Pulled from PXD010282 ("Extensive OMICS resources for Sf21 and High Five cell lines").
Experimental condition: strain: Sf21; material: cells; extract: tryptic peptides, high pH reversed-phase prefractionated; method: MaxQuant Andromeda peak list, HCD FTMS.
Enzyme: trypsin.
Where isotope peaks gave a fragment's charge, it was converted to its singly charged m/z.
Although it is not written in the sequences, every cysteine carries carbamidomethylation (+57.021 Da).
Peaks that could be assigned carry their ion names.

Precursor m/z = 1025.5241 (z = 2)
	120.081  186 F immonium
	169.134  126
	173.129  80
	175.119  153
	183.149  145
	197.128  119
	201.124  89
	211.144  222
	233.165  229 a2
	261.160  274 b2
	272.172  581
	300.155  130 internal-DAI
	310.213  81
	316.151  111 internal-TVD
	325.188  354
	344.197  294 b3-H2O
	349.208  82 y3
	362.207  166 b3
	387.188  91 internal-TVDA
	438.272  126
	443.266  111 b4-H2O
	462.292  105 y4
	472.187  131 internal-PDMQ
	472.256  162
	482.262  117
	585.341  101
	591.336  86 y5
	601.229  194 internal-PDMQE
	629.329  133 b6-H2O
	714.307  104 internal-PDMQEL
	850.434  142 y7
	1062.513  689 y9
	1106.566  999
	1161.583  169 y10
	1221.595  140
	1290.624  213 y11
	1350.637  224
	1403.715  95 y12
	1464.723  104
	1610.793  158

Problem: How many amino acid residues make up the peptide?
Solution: 18 residues.

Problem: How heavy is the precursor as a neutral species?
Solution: 2049.034 Da, the result of (m/z minus 1.00728) times 2.

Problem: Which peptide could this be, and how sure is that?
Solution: LFTVDAIEVPDMQELTTK (high)

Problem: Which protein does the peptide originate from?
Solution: Synapse-associated protein of 47 kDa isoform X1 (LOC118277781, A0A9R0ES29, Spodoptera frugiperda), residues 149 to 166.

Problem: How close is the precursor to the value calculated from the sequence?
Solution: The calculated m/z is 1025.5243, so the error is -0.2 ppm.

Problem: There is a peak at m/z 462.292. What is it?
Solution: m/z 462.292 is due to y4, that is, the last 4 residues (LTTK), charge 1+.